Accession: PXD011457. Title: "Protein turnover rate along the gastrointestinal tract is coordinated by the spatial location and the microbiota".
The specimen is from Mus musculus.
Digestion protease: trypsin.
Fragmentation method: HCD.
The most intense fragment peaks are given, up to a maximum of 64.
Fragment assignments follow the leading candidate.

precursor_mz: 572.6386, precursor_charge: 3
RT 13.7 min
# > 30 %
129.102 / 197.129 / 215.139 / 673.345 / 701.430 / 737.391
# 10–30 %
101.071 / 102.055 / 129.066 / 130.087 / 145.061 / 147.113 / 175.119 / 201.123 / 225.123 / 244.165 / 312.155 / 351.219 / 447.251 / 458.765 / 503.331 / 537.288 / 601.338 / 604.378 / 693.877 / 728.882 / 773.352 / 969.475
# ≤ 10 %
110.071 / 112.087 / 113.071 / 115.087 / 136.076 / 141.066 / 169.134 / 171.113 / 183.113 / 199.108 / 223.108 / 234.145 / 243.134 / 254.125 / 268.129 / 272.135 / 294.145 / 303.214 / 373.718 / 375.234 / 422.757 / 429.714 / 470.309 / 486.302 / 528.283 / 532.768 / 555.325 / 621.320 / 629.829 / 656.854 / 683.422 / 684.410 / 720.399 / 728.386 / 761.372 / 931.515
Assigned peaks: 101.071: imm(Q), 102.055: a1, 112.087: imm(R-NH3), 129.102: y1-H2O, 130.087: y1-NH3, 145.061: SG internal, 147.113: y1, 171.113: PT-CO internal, 183.113: LS-H2O internal, 199.108: PT internal, 201.123: LS internal, 215.139: a2, 225.123: b2-H2O, 243.134: b2, 303.214: y2, 312.155: b3-H2O, 351.219: y6(2+), 486.302: y4-NH3, 503.331: y4, 555.325: PTSIR internal, 601.338: y10(2+), 604.378: y5, 656.854: y11-NH3(2+), 683.422: y6-H2O, 684.410: y6-NH3, 693.877: y12(2+), 701.430: y6, 728.386: y13-H2O(2+), 728.882: y13-NH3(2+), 737.391: y13(2+), 931.515: y8
Call: ELSGQNRTEPTSIRK
Est. probability: 99%
PTMs: none; Monoisotopic mass: 1714.8962 Da; Backbone bonds with an ion: 9 of 14; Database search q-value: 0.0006; Protein match: Ladinin-1 (Lad1, P57016); Residues: 459-473; Taxon: Mus musculus; Observed mass: 1714.894 Da